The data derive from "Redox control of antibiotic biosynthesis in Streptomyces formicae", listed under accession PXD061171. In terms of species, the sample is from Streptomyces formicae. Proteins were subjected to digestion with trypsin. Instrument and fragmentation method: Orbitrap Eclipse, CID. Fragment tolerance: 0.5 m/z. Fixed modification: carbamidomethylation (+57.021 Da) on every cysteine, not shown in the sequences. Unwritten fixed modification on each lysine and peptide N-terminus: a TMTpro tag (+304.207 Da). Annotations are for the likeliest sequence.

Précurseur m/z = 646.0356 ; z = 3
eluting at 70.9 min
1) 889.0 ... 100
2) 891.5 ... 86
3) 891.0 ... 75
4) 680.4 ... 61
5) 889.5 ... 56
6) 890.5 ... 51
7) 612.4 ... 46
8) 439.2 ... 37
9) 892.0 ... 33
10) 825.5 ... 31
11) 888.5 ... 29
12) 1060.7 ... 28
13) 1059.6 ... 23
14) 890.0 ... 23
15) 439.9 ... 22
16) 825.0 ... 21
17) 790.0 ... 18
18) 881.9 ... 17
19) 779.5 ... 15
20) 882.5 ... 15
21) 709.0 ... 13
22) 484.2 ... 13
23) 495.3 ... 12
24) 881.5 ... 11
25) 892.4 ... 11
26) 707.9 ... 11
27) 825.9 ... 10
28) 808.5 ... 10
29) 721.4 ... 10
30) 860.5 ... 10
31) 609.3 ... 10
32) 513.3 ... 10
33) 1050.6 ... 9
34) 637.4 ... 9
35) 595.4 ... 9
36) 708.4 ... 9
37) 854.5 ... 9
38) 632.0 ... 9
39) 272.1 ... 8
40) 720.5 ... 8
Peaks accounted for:
439.2: b7++
609.3: b10++
707.9: b12++
709.0: y13++
720.5: y6+
721.4: b6+
825.0: b14++
860.5: b7-NH3+
881.9: b15++
1059.6: y9+
Peptide call: GGTSGGRPLEVVYALR
Match probability: 75%
Runners-up: none close
Measured neutral mass: 1935.085 Da